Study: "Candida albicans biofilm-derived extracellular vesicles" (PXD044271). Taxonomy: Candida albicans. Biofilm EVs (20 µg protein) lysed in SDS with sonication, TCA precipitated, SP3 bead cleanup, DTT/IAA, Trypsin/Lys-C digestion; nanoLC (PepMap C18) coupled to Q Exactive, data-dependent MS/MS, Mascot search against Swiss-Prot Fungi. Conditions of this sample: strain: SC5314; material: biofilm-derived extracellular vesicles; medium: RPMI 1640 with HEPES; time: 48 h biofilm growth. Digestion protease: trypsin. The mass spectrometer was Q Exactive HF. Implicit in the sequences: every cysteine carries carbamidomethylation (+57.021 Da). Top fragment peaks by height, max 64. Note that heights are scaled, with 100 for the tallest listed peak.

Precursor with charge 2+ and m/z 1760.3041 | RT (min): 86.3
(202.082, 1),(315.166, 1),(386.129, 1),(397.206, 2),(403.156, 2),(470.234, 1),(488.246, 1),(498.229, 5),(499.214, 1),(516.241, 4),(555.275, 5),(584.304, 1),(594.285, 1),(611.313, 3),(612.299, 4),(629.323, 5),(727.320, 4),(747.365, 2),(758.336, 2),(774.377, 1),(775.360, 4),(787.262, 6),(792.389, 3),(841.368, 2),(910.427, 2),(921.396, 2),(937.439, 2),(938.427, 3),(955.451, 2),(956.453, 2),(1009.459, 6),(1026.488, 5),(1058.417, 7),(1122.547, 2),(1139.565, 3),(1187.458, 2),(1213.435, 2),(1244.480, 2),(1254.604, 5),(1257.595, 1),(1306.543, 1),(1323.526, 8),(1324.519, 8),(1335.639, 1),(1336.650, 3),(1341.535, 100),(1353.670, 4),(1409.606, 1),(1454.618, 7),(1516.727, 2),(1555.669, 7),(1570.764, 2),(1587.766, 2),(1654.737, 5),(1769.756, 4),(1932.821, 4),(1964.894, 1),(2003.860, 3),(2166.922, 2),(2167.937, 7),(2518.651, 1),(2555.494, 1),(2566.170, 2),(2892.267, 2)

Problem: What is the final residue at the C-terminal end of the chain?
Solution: Lysine (K).

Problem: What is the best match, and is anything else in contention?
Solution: NSNSLIYYALDVYAYDVTIPGEGCNGDGTSYK - confident

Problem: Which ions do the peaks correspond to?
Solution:
- y13, 1341.535
- y13-NH3, 1324.519
- y13-H2O, 1323.526
- y10, 1058.417
- y14, 1454.618
- y15, 1555.669
- b9-NH3, 1009.459
- b11, 1254.604
- y5, 555.275
- b5-H2O, 498.229
- y16, 1654.737
- b6, 629.323
- b9, 1026.488
- y17, 1769.756
- y18, 1932.821
- b12, 1353.670
- y7, 727.320
- b7-NH3, 775.360
- b5, 516.241
- b6-NH3, 612.299
- b10, 1139.565
- y19, 2003.860
- b8-NH3, 938.427
- b7, 792.389
- b12-NH3, 1336.650
- b6-H2O, 611.313
- b8 M+1, 956.453
- b10-NH3, 1122.547
- b4, 403.156
- b13, 1516.727
- b8, 955.451
- y12, 1244.480
- y8, 841.368
- b8-H2O, 937.439
- y20, 2166.922
- y11, 1187.458
- b14, 1587.766
- y3, 397.206
- b12-H2O, 1335.639
- b2, 202.082
- b5-NH3, 499.214
- b7-H2O, 774.377
- a5, 488.246
- NSL internal, 315.166
- b4-NH3, 386.129

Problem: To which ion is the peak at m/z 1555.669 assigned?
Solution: The identity of the m/z 1555.669 peak is y15: the last 15 residues (TIPGEGCNGDGTSYK), charge 1+.

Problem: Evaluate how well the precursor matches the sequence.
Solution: The m/z should be 1760.2985 in theory, so the error is +3.2 ppm.